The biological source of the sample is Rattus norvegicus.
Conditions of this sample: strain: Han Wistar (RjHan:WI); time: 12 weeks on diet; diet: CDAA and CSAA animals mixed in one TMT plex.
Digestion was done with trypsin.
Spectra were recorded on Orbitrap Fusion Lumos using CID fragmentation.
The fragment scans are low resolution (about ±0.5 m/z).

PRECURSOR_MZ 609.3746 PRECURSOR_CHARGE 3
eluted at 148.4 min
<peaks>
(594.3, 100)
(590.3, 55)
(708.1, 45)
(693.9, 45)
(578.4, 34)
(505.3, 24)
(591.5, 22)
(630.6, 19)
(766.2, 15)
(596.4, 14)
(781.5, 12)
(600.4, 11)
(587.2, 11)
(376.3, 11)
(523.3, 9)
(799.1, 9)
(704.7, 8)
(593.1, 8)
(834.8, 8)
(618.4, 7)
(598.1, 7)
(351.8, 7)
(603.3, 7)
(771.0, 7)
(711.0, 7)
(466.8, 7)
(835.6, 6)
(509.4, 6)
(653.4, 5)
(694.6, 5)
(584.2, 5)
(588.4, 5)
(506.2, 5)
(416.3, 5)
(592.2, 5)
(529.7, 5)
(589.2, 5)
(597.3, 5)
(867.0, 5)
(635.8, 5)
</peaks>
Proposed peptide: [+229.1629]-K[+229.1629]DETIPPVSLLR, 0.35; else something else, 0.65
Annotated peaks:
- 781.5: y7
- 466.8: b4++
- 523.3: b5++ +I
- 587.2: y5 or b1
- 704.7: b9-H2O++ or b9-NH3++